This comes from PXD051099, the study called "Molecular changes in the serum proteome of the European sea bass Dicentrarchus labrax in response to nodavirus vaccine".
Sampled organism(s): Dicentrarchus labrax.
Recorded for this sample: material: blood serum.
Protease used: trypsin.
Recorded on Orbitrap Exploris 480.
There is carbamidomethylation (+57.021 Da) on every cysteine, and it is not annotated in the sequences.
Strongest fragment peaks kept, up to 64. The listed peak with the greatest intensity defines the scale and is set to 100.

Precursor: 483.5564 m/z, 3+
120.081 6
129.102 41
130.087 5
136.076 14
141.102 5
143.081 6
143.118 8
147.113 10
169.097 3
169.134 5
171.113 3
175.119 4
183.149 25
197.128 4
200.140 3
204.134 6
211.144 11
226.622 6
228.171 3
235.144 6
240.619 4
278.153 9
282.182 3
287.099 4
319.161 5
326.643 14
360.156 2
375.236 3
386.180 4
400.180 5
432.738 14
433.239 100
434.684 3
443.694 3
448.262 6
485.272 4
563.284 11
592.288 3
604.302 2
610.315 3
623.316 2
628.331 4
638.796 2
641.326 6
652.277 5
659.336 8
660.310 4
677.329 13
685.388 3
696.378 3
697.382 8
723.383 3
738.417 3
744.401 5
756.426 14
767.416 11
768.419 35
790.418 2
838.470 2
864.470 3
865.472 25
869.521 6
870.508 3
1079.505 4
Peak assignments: 147.113 is y1 | 204.134 is y2 | 319.161 is y3 | 563.284 is y5 | 240.619 is b4 2+ | 652.277 is b6 | 326.643 is b6 2+ | 400.180 is b7 2+ | 443.694 is b8 2+ | 129.102 is y1-H2O | 130.087 is y1-NH3 | 434.684 is b8-H2O 2+ | 120.081 is imm(F)
Interpretation: ARDHGDFSPFDGK
Match probability: 90%
Error: -0.5 ppm
Bond coverage: 7 of 12
Source protein: Matrix metallopeptidase 30 (mmp30, A0A8C4EDA1)
Organism: Dicentrarchus labrax
Order taken from the database: A1-H4, G5-D6, P9-F10